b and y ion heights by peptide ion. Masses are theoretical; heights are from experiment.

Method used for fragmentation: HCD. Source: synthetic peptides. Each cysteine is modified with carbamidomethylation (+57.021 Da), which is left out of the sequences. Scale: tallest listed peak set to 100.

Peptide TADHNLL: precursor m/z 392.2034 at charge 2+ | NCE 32
Masse 682.352, Int. 11 y6
Masse 652.305, Int. 17 b6
Masse 539.221, Int. 100 b5
Masse 425.178, Int. 39 b4
Masse 270.114, Int. 15 b5++
Masse 173.092, Int. 29 b2
Masse 132.102, Int. 46 y1

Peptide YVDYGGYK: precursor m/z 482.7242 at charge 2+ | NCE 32
Masse 801.378, Int. 30 y7
Masse 702.309, Int. 100 y6
Masse 655.272, Int. 1 b6
Masse 587.282, Int. 37 y5
Masse 424.219, Int. 24 y4
Masse 378.166, Int. 4 b3
Masse 367.198, Int. 10 y3
Masse 310.176, Int. 12 y2
Masse 263.139, Int. 10 b2
Masse 147.113, Int. 6 y1

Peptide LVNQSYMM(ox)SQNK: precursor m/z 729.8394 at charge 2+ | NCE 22
Masse 1345.588, Int. 2 y11
Masse 1312.566, Int. 3 b11
Masse 1246.519, Int. 38 y10
Masse 1198.523, Int. 3 b10
Masse 1132.476, Int. 20 y9
Masse 1070.464, Int. 2 b9
Masse 1004.418, Int. 66 y8
Masse 983.432, Int. 6 b8
Masse 917.386, Int. 33 y7
Masse 836.397, Int. 4 b7
Masse 754.322, Int. 31 y6
Masse 705.357, Int. 6 b6
Masse 673.297, Int. 10 y11++
Masse 623.763, Int. 100 y10++
Masse 623.282, Int. 14 y5
Masse 566.742, Int. 4 y9++
Masse 542.293, Int. 12 b5
Masse 476.246, Int. 18 y4
Masse 455.261, Int. 16 b4
Masse 389.214, Int. 4 y3
Masse 327.203, Int. 18 b3
Masse 261.156, Int. 9 y2
Masse 213.160, Int. 25 b2
Masse 147.113, Int. 4 y1

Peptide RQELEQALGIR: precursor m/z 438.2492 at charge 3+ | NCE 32
Masse 855.432, Int. 20 b7
Masse 786.447, Int. 8 y7
Masse 784.395, Int. 34 b6
Masse 657.404, Int. 28 y6
Masse 656.336, Int. 83 b5
Masse 529.346, Int. 83 y5
Masse 527.294, Int. 78 b4
Masse 458.309, Int. 85 y4
Masse 428.220, Int. 3 b7++
Masse 414.210, Int. 100 b3
Masse 392.701, Int. 2 b6++
Masse 345.224, Int. 100 y3
Masse 328.672, Int. 7 b5++
Masse 288.203, Int. 6 y2
Masse 285.167, Int. 15 b2
Masse 264.150, Int. 4 b4++
Masse 229.658, Int. 6 y4++
Masse 207.608, Int. 3 b3++
Masse 175.119, Int. 30 y1

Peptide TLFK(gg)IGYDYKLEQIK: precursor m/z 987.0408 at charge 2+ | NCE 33
Masse 1611.874, Int. 10 y12
Masse 1369.736, Int. 43 y11
Masse 1256.652, Int. 100 y10
Masse 1199.631, Int. 12 y9
Masse 1036.567, Int. 27 y8
Masse 921.540, Int. 32 y7
Masse 879.975, Int. 8 y13++
Masse 758.477, Int. 20 y6
Masse 717.429, Int. 30 b5
Masse 630.382, Int. 43 y5
Masse 604.345, Int. 47 b4
Masse 517.298, Int. 26 y4
Masse 388.255, Int. 18 y3
Masse 362.207, Int. 17 b3
Masse 260.197, Int. 26 y2
Masse 215.139, Int. 91 b2
Masse 147.113, Int. 24 y1

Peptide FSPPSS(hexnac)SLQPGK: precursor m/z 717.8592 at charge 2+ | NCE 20
Masse 1200.611, Int. 2 y10
Masse 1103.558, Int. 3 y9
Masse 644.325, Int. 1 y11++
Masse 600.809, Int. 100 y10++
Masse 301.187, Int. 5 y3
Masse 235.108, Int. 2 b2

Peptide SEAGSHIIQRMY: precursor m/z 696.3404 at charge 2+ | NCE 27
Masse 1175.599, Int. 22 y10
Masse 1104.562, Int. 24 y9
Masse 1079.559, Int. 1 b10
Masse 1047.540, Int. 13 y8
Masse 960.508, Int. 42 y7
Masse 923.458, Int. 10 b9
Masse 823.449, Int. 69 y6
Masse 795.400, Int. 17 b8
Masse 710.365, Int. 100 y5
Masse 682.315, Int. 33 b7
Masse 652.824, Int. 9 y11++
Masse 605.803, Int. 27 b11++
Masse 597.281, Int. 47 y4
Masse 588.303, Int. 88 y10++
Masse 569.231, Int. 34 b6
Masse 552.785, Int. 25 y9++
Masse 540.283, Int. 37 b10++
Masse 524.274, Int. 16 y8++
Masse 480.758, Int. 43 y7++
Masse 469.223, Int. 24 y3
Masse 432.173, Int. 5 b5
Masse 345.140, Int. 4 b4
Masse 313.122, Int. 3 y2
Masse 288.119, Int. 9 b3
Masse 217.082, Int. 33 b2
Masse 182.081, Int. 14 y1

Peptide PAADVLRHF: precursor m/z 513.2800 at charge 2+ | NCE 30
Masse 928.500, Int. 72 y8
Masse 860.474, Int. 6 b8
Masse 857.463, Int. 100 y7
Masse 786.426, Int. 42 y6
Masse 723.415, Int. 13 b7
Masse 671.399, Int. 36 y5
Masse 572.330, Int. 30 y4
Masse 567.314, Int. 3 b6
Masse 464.754, Int. 28 y8++
Masse 459.246, Int. 14 y3
Masse 454.230, Int. 8 b5
Masse 430.741, Int. 27 b8++
Masse 429.235, Int. 21 y7++
Masse 393.716, Int. 3 y6++
Masse 362.211, Int. 5 b7++
Masse 355.161, Int. 31 b4
Masse 336.203, Int. 3 y5++
Masse 303.145, Int. 15 y2
Masse 240.134, Int. 25 b3
Masse 169.097, Int. 70 b2
Masse 166.086, Int. 21 y1

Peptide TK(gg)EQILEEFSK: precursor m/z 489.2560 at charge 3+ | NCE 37
Masse 865.467, Int. 11 y7
Masse 752.383, Int. 56 y6
Masse 714.378, Int. 32 b5
Masse 639.298, Int. 100 y5
Masse 601.294, Int. 62 b4
Masse 510.256, Int. 41 y4
Masse 473.235, Int. 24 b3
Masse 381.213, Int. 56 y3
Masse 344.193, Int. 27 b2
Masse 237.121, Int. 9 b3++
Masse 234.145, Int. 81 y2
Masse 147.113, Int. 68 y1